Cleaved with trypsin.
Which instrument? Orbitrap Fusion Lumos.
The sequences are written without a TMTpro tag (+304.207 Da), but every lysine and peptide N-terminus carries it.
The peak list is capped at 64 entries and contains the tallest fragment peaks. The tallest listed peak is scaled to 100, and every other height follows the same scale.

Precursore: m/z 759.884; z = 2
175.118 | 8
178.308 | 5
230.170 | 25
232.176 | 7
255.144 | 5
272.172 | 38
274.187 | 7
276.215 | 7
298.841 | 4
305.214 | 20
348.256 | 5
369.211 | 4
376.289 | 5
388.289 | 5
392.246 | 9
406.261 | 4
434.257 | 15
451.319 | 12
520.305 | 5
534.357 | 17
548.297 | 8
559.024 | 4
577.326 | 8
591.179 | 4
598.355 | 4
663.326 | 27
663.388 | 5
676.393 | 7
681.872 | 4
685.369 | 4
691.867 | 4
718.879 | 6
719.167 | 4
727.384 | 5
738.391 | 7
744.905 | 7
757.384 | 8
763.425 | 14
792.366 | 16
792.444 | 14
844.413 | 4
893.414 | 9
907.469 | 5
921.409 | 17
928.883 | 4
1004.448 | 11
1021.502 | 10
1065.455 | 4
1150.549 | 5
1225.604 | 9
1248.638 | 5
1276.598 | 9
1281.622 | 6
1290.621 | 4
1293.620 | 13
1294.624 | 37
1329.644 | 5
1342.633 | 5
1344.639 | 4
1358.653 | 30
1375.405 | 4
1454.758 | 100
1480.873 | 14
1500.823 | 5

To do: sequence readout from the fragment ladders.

With a charge of 2+, the precursor at m/z 759.884 amounts to 1517.753 Da as a neutral molecule.

The b ions, taken from the N-terminus, build up from a proton (1.007):
b1 434.257: +433.250 = E with the terminal +304.21
b2 548.297: +114.040 = N
b3 663.326: +115.029 = D
b4 792.366: +129.040 = E
b5 921.409: +129.043 = E
What is left from the last b ion to MH+ less water: 579.34 = a mass that would fit K(+304.21) + M(+15.99)

Sequence with mass gaps: ENDEE<gap 579.34>.

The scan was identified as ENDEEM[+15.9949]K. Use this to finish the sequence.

579.34 Da is M[+15.9949]K[+304.2071], whose residues add up to 579.338.
Its calculated mass is 1517.753 Da, and the precursor gives 1517.753.

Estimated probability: 0.99
Fragment annotation:
* 305.214 = intact tag
* 406.261 = a1
* 434.257 = b1
* 451.319 = y1
* 520.305 = a2
* 534.357 = y2-CH4SO
* 548.297 = b2
* 598.355 = y2
* 663.326 = b3
* 792.366 = b4
* 792.444 = y4-CH4SO
* 893.414 = a5
* 907.469 = y5-CH4SO
* 921.409 = b5
* 1004.448 = b6-CH4SO
* 1021.502 = y6-CH4SO